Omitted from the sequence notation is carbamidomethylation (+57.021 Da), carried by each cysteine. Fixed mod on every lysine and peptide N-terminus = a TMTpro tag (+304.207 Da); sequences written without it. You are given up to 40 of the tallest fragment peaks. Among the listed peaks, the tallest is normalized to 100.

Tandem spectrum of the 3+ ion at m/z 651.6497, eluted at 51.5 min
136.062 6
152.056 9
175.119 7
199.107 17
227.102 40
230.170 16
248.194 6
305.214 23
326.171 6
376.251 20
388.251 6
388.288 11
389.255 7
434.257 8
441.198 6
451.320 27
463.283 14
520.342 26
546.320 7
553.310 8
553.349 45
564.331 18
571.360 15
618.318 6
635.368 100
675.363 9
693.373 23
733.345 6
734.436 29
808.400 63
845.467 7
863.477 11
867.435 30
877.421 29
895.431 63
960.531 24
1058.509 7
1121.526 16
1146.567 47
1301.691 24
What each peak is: y1 = 451.320, y2 = 618.318, y3 = 733.345, y6 = 1058.509, b1 = 376.251, b2 = 463.283, b3 = 564.331, b4 = 693.373, b5 = 808.400, b6 = 895.431, b8 = 1121.526, y2-H3PO4 = 520.342, y3-H3PO4 = 635.368, y4-H3PO4 = 734.436, y5-H3PO4 = 863.477, y6-H3PO4 = 960.531, b3-H2O = 546.320, b4-H2O = 675.363, b6-H2O = 877.421, a6 = 867.435, int PE-CO = 199.107, int PE = 227.102, int PEV = 326.171, int PEVD = 441.198, intact tag = 305.214
Top candidate: ASTEDSPEVDS(+79.97)K
Estimated confidence: 99%
Mods: phosphorylation on S11 | Formula: C66[13C]14H132N15[15N]4O34P | Calculated monoisotopic mass: 1951.9273 Da | Protein match: Transient receptor potential cation channel subfamily M member 7 (Trpm7, Q923J1) | Residues: 1501-1512 | Species: Mus musculus | Precursor neutral mass: 1951.927 Da | Order not shown by the fragments: P7-E8

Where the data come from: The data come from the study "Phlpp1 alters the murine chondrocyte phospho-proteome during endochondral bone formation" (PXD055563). The origin of the sample is Mus musculus. Recorded for this sample: material: chondrocytes; extract: phosphopeptide enriched (Fe-NTA); fraction: 07. Protease used: trypsin. What were the spectra measured on? Orbitrap Fusion Lumos.